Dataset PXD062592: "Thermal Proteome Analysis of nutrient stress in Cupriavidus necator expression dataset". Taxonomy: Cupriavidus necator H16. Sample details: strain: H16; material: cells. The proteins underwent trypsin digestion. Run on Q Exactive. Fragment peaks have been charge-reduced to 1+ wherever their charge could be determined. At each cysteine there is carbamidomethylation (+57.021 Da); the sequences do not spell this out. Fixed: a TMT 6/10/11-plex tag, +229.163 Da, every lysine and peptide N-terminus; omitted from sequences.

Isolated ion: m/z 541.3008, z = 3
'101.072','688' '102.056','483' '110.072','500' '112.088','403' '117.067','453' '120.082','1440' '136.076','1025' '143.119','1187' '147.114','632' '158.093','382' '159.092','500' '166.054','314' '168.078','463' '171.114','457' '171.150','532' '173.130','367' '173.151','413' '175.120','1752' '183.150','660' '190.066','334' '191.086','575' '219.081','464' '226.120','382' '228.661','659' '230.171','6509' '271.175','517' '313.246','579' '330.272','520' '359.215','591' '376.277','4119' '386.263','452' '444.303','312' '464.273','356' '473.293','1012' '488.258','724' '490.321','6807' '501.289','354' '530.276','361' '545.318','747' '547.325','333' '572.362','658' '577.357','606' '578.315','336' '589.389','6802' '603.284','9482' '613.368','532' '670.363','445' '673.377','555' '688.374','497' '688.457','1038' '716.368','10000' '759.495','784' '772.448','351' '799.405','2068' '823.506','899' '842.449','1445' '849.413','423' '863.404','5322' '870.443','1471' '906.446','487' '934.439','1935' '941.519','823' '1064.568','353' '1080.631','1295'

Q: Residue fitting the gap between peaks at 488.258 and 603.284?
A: The spacing comes out at 115.026. That corresponds to aspartate (D), residue mass 115.027.

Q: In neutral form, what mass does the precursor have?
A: With 1.00728 as the proton mass, (m/z − 1.00728) × 3 = 1620.881 Da.

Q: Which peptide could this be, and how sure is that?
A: EEDIM[Oxidation]AVVNK
Confidence: high, 99%

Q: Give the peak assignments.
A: 102.056 is immonium E, 143.119 is internal AV-CO, 171.114 is internal AV, 191.086 is internal M[Oxidation]A-CO, 219.081 is internal M[Oxidation]A, 230.171 is tag ion, 359.215 is b1, 376.277 is y1, 473.293 is y2-NH3, 488.258 is b2, 490.321 is y2, 572.362 is y3-NH3, 589.389 is y3, 603.284 is b3, 688.374 is a4, 688.457 is y4, 716.368 is b4, 759.495 is y5, 799.405 is b5-CH4SO, 863.404 is b5, 870.443 is b6-CH4SO, 906.446 is a6, 934.439 is b6

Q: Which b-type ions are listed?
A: b1, b2, b3, b4, b5 and b6.

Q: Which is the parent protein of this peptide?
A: Co-chaperonin GroES (groES, Q0KDR8), residues 87 to 96.